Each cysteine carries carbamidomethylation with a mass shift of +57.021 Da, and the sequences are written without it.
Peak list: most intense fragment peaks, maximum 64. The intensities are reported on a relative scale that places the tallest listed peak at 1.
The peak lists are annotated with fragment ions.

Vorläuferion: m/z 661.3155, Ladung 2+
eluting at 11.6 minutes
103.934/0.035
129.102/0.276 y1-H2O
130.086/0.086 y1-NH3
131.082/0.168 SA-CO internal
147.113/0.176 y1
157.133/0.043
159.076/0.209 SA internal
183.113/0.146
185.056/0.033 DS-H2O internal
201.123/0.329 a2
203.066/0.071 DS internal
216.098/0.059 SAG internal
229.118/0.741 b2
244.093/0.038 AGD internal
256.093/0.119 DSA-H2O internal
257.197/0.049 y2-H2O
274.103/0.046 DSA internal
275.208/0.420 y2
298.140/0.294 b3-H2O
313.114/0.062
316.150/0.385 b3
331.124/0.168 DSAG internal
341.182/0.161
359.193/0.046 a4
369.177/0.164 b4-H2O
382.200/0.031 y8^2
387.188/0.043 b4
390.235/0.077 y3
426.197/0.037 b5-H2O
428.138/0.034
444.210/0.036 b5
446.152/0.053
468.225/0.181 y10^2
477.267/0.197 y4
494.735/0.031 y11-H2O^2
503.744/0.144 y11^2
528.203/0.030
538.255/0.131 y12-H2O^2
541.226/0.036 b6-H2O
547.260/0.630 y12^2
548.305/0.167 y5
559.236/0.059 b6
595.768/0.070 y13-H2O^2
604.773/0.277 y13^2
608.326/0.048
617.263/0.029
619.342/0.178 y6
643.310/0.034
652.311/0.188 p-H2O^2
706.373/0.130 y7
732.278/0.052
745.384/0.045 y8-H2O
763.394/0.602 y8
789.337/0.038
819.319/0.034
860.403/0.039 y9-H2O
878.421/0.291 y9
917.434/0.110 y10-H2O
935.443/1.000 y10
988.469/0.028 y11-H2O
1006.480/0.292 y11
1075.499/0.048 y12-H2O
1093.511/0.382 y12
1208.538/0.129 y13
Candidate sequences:
  LDSAGDGSAASDKK (0.99)
Theoretical neutral mass: 1320.6157 Da; Precursor error: +0.5 ppm; Share of listed intensity explained: 92%; Backbone bonds with an ion: 13 of 13; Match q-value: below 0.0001; Precursor neutral mass: 1320.616 Da

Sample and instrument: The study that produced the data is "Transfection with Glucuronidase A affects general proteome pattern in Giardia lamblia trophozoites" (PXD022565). The sample was prepared from Giardia duodenalis assemblage B. Recorded for this sample: strain: WBC6; material: trophozoites; genotype: wild type (untransfected); medium: modified TYI-S-33. Digestion protease: trypsin. Spectra were acquired by HCD fragmentation; the instrument was Q Exactive HF.